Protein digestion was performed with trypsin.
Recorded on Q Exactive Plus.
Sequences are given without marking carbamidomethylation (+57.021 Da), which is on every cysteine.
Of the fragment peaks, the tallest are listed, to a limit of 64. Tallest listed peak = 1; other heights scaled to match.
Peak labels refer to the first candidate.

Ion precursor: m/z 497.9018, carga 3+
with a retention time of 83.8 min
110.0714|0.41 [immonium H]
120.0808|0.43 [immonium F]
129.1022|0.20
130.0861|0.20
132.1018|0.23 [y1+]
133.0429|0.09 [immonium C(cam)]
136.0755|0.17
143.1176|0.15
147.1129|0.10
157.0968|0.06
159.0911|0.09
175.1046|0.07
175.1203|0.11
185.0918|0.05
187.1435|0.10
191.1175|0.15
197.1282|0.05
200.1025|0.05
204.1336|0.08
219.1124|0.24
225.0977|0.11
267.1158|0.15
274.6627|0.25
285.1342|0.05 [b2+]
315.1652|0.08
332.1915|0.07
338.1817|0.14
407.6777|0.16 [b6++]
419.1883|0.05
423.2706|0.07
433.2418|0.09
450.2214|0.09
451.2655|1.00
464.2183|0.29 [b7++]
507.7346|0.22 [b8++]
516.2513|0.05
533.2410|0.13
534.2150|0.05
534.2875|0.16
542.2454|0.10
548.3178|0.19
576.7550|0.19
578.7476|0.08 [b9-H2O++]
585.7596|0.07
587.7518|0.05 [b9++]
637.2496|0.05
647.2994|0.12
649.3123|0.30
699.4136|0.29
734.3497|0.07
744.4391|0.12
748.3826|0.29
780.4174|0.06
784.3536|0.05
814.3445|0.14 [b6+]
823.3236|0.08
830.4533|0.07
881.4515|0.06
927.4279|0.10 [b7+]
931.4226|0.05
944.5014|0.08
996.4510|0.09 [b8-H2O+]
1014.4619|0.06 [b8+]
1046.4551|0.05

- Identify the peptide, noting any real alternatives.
  HFRDEELSCSVL
How sure: confident, 99%
Could also be: nothing close

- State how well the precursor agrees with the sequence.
  Calculated m/z: 497.9014; error: +0.8 ppm.

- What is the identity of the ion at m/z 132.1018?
  m/z 132.1018 is identified as y1+, representing the last residue (L), charge 1+.

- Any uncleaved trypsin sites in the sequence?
  1 (after R3).

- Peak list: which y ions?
  y1.